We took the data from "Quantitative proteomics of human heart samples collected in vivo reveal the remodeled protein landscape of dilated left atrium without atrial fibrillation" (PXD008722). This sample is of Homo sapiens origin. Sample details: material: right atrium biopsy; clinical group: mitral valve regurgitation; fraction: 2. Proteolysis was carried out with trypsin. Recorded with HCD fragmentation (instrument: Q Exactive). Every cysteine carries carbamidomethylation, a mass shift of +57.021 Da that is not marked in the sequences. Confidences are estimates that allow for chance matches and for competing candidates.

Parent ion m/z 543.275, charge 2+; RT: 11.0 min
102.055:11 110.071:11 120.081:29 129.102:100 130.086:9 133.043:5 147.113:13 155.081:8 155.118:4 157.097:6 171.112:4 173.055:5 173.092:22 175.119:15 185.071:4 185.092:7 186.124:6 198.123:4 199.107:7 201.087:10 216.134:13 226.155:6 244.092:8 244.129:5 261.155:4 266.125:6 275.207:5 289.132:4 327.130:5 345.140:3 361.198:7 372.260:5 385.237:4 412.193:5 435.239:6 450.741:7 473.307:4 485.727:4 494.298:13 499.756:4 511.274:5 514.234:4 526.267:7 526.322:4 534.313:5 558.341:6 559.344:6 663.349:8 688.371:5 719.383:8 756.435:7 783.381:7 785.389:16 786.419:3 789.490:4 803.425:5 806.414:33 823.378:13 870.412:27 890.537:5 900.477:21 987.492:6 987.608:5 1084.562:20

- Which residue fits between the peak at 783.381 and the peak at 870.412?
  The difference is 87.031, which corresponds to serine (S), residue mass 87.032.

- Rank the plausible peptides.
  SKSSM(+15.99)FQVR [almost certain]

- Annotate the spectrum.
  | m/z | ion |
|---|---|
| 806.414 | y7-64 |
| 120.081 | imm F |
| 870.412 | y7 |
| 175.119 | y1 |
| 216.134 | b2 |
| 719.383 | y6-64 |
| 783.381 | y6 |
| 199.107 | b2-17 |
| 511.274 | parent-64^2 |
| 499.756 | y8^2 |
| 198.123 | b2-18 |
Probable co-eluting peptide: AEDGATPSPSNETPKK/3 at m/z 543.60, with y1 147.113, b2 201.087, y2 275.207, y3 372.260, y4 473.307, y7 803.425, y8 900.477, y10 1084.562